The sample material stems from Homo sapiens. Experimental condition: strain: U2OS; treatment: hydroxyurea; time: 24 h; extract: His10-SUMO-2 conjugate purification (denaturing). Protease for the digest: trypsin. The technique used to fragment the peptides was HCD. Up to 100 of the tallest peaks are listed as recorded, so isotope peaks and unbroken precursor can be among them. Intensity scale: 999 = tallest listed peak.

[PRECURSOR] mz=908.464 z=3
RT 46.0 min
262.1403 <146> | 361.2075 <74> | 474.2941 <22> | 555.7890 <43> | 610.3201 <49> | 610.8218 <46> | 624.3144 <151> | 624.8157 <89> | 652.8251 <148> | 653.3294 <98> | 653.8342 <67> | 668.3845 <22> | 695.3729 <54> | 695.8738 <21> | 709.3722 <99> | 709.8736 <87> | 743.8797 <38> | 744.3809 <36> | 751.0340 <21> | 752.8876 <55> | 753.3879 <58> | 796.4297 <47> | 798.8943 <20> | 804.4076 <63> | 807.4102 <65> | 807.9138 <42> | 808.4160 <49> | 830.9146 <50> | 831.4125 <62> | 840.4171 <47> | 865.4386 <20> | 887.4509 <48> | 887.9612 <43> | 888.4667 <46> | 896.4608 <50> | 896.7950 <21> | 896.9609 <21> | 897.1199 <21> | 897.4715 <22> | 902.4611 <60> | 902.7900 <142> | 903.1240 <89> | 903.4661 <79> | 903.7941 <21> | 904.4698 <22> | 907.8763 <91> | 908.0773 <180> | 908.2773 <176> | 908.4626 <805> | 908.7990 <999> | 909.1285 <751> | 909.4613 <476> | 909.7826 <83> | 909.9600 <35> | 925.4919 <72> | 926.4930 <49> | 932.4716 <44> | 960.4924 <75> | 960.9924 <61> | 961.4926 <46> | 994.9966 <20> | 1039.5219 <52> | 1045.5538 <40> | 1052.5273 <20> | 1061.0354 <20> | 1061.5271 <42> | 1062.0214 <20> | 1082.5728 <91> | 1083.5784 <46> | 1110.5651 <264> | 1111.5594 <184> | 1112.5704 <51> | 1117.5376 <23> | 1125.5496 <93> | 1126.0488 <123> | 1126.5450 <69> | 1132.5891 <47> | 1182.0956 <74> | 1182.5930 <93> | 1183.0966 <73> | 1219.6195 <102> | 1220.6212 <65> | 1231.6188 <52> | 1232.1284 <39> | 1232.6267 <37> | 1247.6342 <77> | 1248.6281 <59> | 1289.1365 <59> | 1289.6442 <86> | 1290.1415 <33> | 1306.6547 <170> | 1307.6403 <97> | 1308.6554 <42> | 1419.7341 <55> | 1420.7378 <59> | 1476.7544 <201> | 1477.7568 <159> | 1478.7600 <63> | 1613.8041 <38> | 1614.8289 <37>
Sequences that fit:
#1 NVRVQAQENAHGLSSSLQSNELVDK [confident, 99%]
Elemental formula: C112H187N37O42; Theoretical neutral mass: 2722.3634 Da; Matched intensity: 88%; Cleavages seen: 18 of 24; Source protein: Zinc finger CCHC domain-containing protein 7 (ZCCHC7, Q8N3Z6); Protein positions: 107-131; Protein's organism: Homo sapiens; Order not shown by the fragments: N1-A6, S19-N20
Peaks accounted for: 262.1403 y2, 361.2075 y3, 474.2941 y4, 804.4076 y7, 932.4716 y8, 1045.5538 y9, 1132.5891 y10, 1219.6195 y11, 610.3201 y11++, 1306.6547 y12, 1419.7341 y13, 1476.7544 y14, 1613.8041 y15, 807.4102 y15++, 668.3845 b6, 796.4297 b7, 925.4919 b8, 1039.5219 b9, 1110.5651 b10, 555.7890 b10++, 1247.6342 b11, 624.3144 b11++, 652.8251 b12++, 709.3722 b13++, 752.8876 b14++, 896.4608 b17++, 960.4924 b18++, 1061.0354 b20++, 1125.5496 b21++, 1182.0956 b22++, 1231.6188 b23++, 1289.1365 b24++, 798.8943 y15-NH3++, 743.8797 b14-H2O++, 830.9146 b16-H2O++, 831.4125 b16-NH3++, 887.4509 b17-H2O++, 994.9966 b19-H2O++, 1052.5273 b20-NH3++, 1082.5728 a10, 902.4611 p-H2O+++, 902.7900 p-NH3+++, 908.4626 p+++, 610.8218 y11++ M+1, 624.8157 b11++ M+1, 653.3294 b12++ M+1, 653.8342 b12++ M+2, 709.8736 b13++ M+1, 744.3809 b14-H2O++ M+1, 753.3879 b14++ M+1, 807.9138 y15++ M+1, 808.4160 y15++ M+2, 896.9609 b17++ M+1, 903.1240 p-NH3+++ M+1, 903.4661 p-NH3+++ M+2, 903.7941 p-NH3+++ M+3, 908.7990 p+++ M+1, 909.1285 p+++ M+2, 909.4613 p+++ M+3, 926.4930 b8 M+1, 960.9924 b18++ M+1, 961.4926 b18++ M+2, 1083.5784 a10 M+1, 1111.5594 b10 M+1, 1112.5704 b10 M+2, 1126.0488 b21++ M+1, 1126.5450 b21++ M+2, 1182.5930 b22++ M+1, 1183.0966 b22++ M+2, 1220.6212 y11 M+1, 1232.1284 b23++ M+1, 1232.6267 b23++ M+2, 1248.6281 b11 M+1, 1289.6442 b24++ M+1, 1290.1415 b24++ M+2, 1420.7378 y13 M+1, 1477.7568 y14 M+1, 1478.7600 y14 M+2